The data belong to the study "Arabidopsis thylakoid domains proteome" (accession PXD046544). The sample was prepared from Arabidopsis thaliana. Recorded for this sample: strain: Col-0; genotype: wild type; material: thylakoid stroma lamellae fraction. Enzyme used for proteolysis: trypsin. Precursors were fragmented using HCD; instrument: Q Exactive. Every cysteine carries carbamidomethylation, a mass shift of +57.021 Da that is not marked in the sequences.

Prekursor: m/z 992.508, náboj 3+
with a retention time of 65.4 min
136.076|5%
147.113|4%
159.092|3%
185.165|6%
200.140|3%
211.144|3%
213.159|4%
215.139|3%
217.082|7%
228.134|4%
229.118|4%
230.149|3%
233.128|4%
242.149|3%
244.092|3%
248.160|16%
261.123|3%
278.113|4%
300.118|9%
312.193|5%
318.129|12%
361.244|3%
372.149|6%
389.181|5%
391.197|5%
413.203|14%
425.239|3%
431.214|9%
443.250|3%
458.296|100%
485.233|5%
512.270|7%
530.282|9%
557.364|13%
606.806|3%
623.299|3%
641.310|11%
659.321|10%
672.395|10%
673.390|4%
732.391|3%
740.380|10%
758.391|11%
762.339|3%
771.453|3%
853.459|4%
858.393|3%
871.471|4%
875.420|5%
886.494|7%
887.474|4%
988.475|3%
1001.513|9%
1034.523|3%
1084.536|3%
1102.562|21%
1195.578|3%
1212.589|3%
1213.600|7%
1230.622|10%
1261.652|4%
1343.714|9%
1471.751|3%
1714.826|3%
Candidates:
#1 SETLVEVLYNINEQLQTDDVDVPLTK | 0.99
Modifications: none
Explained intensity: 91%
Bond coverage: 22 of 25
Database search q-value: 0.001
Neutral mass: 2974.502 Da
Specificity: one end was not made by the enzyme
Peak labels:
136.076|5% "immonium Y"
147.113|4% "y1"
159.092|3% "?"
185.165|6% "internal-LV-CO"
200.140|3% "internal-NI-CO"
211.144|3% "internal-PL"
213.159|4% "internal-LV"
215.139|3% "internal-TL"
217.082|7% "b2"
228.134|4% "internal-NI"
229.118|4% "internal-VE"
230.149|3% "y2-H2O"
233.128|4% "?"
242.149|3% "internal-QL"
244.092|3% "internal-NE"
248.160|16% "y2"
261.123|3% "?"
278.113|4% "internal-YN"
300.118|9% "b3-H2O"
312.193|5% "internal-PLT"
318.129|12% "b3"
361.244|3% "y3"
372.149|6% "internal-NEQ"
389.181|5% "?"
391.197|5% "internal-LYN"
413.203|14% "b4-H2O"
425.239|3% "internal-DVPL"
431.214|9% "b4"
443.250|3% "internal-ETLV"
458.296|100% "y4"
485.233|5% "internal-INEQ"
512.270|7% "b5-H2O"
530.282|9% "b5"
557.364|13% "y5"
606.806|3% "y11-H2O(2+)"
623.299|3% "?"
641.310|11% "b6-H2O"
659.321|10% "b6"
672.395|10% "y6"
673.390|4% "?"
732.391|3% "?"
740.380|10% "b7-H2O"
758.391|11% "b7"
762.339|3% "?"
771.453|3% "y7"
853.459|4% "b8-H2O"
858.393|3% "?"
871.471|4% "b8"
875.420|5% "?"
886.494|7% "y8"
887.474|4% "?"
988.475|3% "?"
1001.513|9% "y9"
1034.523|3% "b9"
1084.536|3% "y10-H2O"
1102.562|21% "y10"
1195.578|3% "?"
1212.589|3% "y11-H2O"
1213.600|7% "y11-NH3"
1230.622|10% "y11"
1261.652|4% "b11"
1343.714|9% "y12"
1471.751|3% "y13"
1714.826|3% "y15"